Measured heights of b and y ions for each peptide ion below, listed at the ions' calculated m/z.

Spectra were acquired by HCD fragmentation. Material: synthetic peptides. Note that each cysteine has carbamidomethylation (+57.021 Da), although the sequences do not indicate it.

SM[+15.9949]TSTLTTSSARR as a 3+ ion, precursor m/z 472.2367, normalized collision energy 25
175.119	1.0 = y1
235.075	11.7 = b2
336.122	2.4 = b3
339.188	0.5 = y6^2
389.712	2.1 = y7^2
446.254	3.0 = y8^2
496.778	7.4 = y9^2
540.294	25.0 = y10^2
576.321	0.4 = y5
590.818	100.0 = y11^2
664.335	2.0 = y12^2
677.369	0.3 = y6

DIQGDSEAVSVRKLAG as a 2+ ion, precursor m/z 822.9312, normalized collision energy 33
229.118	50.4 = b2
357.177	32.3 = b3
388.255	6.1 = y4
414.198	13.5 = b4
450.785	4.3 = y9^2
515.306	4.2 = y10^2
529.225	9.4 = b5
544.357	20.2 = y5
558.822	17.3 = y11^2
616.336	6.2 = y12^2
643.425	13.9 = y6
644.846	29.1 = y13^2
708.876	44.0 = y14^2
730.457	100.0 = y7
745.300	5.4 = b7
749.897	19.9 = b14^2
765.418	19.1 = y15^2
785.415	8.1 = b15^2
816.337	9.8 = b8
829.525	56.5 = y8
900.562	78.1 = y9
1029.605	25.0 = y10
1116.637	49.8 = y11
1231.664	22.8 = y12
1288.686	83.8 = y13
1416.744	12.6 = y14

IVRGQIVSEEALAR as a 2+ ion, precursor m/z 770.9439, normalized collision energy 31
175.119	100.0 = y1
213.160	19.3 = b2
369.261	47.1 = b3
430.277	64.2 = y4
554.341	14.3 = b5
556.309	25.0 = b10^2
559.320	41.8 = y5
591.828	20.2 = b11^2
664.868	35.1 = y12^2
766.493	21.4 = b7
775.394	28.8 = y7
874.463	41.9 = y8
982.568	26.9 = b9
1111.611	48.4 = b10
1172.627	75.0 = y11
1182.648	25.3 = b11
1295.732	13.1 = b12
1366.769	19.9 = b13

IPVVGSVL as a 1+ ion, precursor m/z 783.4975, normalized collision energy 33
211.144	88.7 = b2
231.170	21.2 = y2
310.213	100.0 = b3
409.281	47.1 = b4
466.302	21.5 = b5
474.292	29.2 = y5
553.334	19.1 = b6
652.403	16.8 = b7
670.413	42.1 = y7